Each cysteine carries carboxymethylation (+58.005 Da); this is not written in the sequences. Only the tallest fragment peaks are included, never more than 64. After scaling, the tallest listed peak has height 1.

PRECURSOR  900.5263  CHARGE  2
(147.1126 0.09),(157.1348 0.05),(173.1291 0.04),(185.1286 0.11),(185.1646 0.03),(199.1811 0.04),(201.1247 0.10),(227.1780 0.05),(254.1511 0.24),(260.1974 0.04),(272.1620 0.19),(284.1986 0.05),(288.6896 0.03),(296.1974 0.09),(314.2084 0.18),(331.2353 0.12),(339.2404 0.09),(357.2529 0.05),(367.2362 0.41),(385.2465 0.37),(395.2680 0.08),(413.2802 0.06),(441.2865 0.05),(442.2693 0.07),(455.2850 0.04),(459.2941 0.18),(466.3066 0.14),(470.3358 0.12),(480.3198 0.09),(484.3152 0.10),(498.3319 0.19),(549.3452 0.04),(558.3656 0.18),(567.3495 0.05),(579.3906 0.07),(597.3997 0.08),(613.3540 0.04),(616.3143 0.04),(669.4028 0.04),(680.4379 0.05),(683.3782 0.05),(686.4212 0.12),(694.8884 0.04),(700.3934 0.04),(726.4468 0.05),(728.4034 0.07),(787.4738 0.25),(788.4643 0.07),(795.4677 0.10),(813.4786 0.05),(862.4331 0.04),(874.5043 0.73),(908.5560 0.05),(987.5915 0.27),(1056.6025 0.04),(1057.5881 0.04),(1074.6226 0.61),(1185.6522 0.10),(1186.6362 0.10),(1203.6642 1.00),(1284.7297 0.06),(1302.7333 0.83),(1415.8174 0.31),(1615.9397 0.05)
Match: ALSLLVESLSTQVQALK
Estimated probability: 99%
PTMs: none | Elemental formula: C80H142N20O26 | Calculated monoisotopic mass: 1799.0404 Da | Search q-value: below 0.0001 | Source protein: RAS protein activator like-3 (Rasal3, Q8C2K5) | Protein positions: 933-949 | Organism: Mus musculus | Order not fixed by the main ion series: A1-L2
Assignments: {"y1": 147.1126, "a2": 157.1348, "internal LS-CO": 173.1291, "b2": 185.1286, "internal LL-CO": 199.1811, "internal LS": 201.1247, "internal LL": 227.1780, "b3-H2O": 254.1511, "y2": 260.1974, "b3": 272.1620, "y3-NH3": 314.2084, "y3": 331.2353, "a4": 357.2529, "b4-H2O": 367.2362, "b4": 385.2465, "internal SLLV": 413.2802, "y4-H2O": 441.2865, "y4-NH3": 442.2693, "y4": 459.2941, "a5": 470.3358, "b5-H2O": 480.3198, "b5": 498.3319, "y5": 558.3656, "b6-H2O": 579.3906, "b6": 597.3997, "y6-NH3": 669.4028, "y6": 686.4212, "b7": 726.4468, "y7": 787.4738, "b8-H2O": 795.4677, "b8": 813.4786, "y8": 874.5043, "b9-H2O": 908.5560, "y9": 987.5915, "y10-H2O": 1056.6025, "y10-NH3": 1057.5881, "y10": 1074.6226, "y11-H2O": 1185.6522, "y11-NH3": 1186.6362, "y11": 1203.6642, "y12-H2O": 1284.7297, "y12": 1302.7333, "y13": 1415.8174, "y15": 1615.9397}

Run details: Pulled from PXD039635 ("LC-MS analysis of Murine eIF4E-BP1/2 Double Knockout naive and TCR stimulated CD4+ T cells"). Sample: Mus musculus. Sample details: material: CD4+ T cells. Protein cleavage by trypsin. Mass spectrometer: Orbitrap Fusion.